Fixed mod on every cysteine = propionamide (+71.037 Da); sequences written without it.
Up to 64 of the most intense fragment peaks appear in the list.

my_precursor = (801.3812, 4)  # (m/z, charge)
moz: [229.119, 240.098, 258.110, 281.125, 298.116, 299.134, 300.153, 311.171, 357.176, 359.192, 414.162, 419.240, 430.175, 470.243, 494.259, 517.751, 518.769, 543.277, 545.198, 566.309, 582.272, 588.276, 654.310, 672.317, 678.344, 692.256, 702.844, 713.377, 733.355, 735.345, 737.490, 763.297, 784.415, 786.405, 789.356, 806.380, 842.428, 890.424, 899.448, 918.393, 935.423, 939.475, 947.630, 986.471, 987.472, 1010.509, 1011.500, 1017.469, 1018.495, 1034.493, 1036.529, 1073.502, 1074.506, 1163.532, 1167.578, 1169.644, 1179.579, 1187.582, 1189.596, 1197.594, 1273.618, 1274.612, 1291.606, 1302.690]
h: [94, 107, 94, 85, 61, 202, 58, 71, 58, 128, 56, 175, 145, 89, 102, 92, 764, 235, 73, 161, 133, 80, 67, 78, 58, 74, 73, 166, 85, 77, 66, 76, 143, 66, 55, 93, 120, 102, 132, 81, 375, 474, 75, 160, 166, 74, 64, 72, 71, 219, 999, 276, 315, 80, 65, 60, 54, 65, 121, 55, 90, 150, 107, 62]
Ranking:
* NPVNYFAEVEQLAFDPSNMPPGIEPSPDK	99%
Modifications: none
Monoisotopic mass: 3201.4965 Da
Mass error: -0.2 ppm
Matched intensity: 61%
Source protein: Catalase (CAT, P00432)
Protein's organism: Bos taurus
Order not fixed by the main ion series: N1-V3, N4-Y5, L12-D15, P16-N18, G22-I23, P25-S26, P27-K29
Assignments:
1036.529 → y10
518.769 → y10²⁺
939.475 → y9
935.423 → b8
543.277 → y5
1034.493 → b9
299.134 → PSN internal
430.175 → PSNM internal
359.192 → y3
842.428 → y8
240.098 → EQ-H2O internal
1291.606 → b11
494.259 → PPGIE internal
258.110 → EQ internal
229.119 → EV internal
806.380 → b7
470.243 → y9²⁺
733.355 → y14²⁺
281.125 → PSN-H2O internal
918.393 → b8-NH3
1163.532 → b10
588.276 → b5
672.317 → y6
735.345 → b6
1017.469 → b9-NH3
311.171 → b3
654.310 → y6-H2O
1167.578 → y11
300.153 → AEV internal
357.176 → VEQ internal
414.162 → DPSN internal
789.356 → b7-NH3

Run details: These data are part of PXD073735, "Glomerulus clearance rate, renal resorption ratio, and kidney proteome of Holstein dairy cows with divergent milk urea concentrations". The sample derives from Bos taurus. Recorded for this sample: strain: German Holstein; material: kidney cortex and medulla; medium: total mixed ration, 15% crude protein. Digestion of the proteins employed trypsin. MS used: Q Exactive HF.